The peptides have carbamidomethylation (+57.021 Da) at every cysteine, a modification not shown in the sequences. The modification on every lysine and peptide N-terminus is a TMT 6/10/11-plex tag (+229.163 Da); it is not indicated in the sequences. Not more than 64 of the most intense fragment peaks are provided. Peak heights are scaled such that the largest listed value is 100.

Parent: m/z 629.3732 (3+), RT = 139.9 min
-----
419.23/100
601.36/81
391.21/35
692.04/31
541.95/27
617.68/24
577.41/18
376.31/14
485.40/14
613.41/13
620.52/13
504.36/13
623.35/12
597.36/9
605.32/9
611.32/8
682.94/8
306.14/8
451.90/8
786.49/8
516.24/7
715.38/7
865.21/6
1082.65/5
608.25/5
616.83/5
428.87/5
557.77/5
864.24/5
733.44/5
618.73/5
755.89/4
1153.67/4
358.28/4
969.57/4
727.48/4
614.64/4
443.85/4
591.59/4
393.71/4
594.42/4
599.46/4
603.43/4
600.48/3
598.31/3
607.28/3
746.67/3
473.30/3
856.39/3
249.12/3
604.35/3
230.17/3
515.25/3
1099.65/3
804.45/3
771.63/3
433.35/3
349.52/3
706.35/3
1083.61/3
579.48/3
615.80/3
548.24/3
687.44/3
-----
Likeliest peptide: AIAGGQELLAQTQK
Match confidence: high
Not ruled out: none in contention
Elemental formula: C77[13C]8H146N20[15N]2O25 | Calculated mass: 1885.1039 Da | Backbone bonds with an ion: 9 of 13 | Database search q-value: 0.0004 | Protein match: Protein transport protein Sec31A (Sec31a, Q9Z2Q1) | Residues: 602-615 | Termini: one end was not made by the enzyme
Ion assignments: 358.28 y1-H2O; 376.31 y1; 428.87 b7^2; 485.40 b3 or b8^2; 504.36 y2; 541.95 b9^2; 577.41 b10^2; 599.46 b5; 605.32 y3; 623.35 precursor-H2O^3; 692.04 b12^2; 727.48 b6; 733.44 y4; 786.49 y5-H2O; 804.45 y5; 856.39 b7; 969.57 b8; 1082.65 b9; 1083.61 b9 isotope; 1153.67 b10

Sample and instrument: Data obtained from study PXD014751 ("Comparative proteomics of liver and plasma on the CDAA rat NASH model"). This sample is of Rattus norvegicus origin. Conditions of this sample: strain: Han Wistar (RjHan:WI); time: 12 weeks on diet; diet: CDAA and CSAA animals mixed in one TMT plex. The proteins were cleaved with trypsin. Spectra were acquired by CID fragmentation; the instrument was Orbitrap Fusion Lumos. Fragment tolerance: 0.5 m/z.